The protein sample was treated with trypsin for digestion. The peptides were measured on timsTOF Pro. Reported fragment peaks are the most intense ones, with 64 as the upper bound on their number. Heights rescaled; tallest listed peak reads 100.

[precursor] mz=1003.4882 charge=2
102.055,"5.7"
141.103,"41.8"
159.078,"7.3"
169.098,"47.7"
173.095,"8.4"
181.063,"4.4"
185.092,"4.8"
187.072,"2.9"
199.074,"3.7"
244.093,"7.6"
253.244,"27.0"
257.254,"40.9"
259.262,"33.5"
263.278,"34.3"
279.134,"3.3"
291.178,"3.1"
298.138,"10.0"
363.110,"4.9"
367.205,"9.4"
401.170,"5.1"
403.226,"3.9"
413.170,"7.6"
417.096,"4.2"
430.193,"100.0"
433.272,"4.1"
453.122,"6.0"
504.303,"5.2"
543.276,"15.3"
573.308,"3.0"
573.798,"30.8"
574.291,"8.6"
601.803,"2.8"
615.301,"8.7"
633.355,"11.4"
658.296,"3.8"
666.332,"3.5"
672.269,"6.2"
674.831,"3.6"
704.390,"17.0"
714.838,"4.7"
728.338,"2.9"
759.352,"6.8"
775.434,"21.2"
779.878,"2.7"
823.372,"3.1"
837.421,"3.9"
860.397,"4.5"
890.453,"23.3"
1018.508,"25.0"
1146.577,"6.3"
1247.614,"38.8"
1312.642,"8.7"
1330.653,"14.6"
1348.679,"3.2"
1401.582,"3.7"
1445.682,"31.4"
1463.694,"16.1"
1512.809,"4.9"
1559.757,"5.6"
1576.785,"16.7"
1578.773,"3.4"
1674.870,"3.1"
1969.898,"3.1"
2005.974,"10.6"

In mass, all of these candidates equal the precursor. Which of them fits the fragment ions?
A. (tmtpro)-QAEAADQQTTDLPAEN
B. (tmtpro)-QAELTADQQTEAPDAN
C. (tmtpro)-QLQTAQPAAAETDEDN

A; (tmtpro)-QAEAADQQTTDLPAEN. Matches among the b and y ions: 17 for A, 3 for B and 1 for C.

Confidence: 99%
Matched peaks: [(102.06, "imm. E"), (141.10, "int(PA-CO)"), (159.08, "int(AD-CO)"), (169.10, "int(PA)"), (187.07, "int(AD)"), (244.09, "y2-H2O"), (298.14, "int(PAE)"), (413.17, "y4-NH3"), (430.19, "y4"), (433.27, "b1"), (504.30, "b2"), (543.28, "y5"), (633.36, "b3"), (658.30, "y6"), (704.39, "b4"), (759.35, "y7"), (775.43, "b5"), (860.40, "y8"), (890.45, "b6"), (1018.51, "b7"), (1146.58, "b8"), (1247.61, "b9"), (1330.65, "b10-H2O"), (1348.68, "b10"), (1445.68, "b11-H2O"), (1463.69, "b11"), (1559.76, "b12-NH3"), (1576.79, "b12"), (2005.97, "precursor")]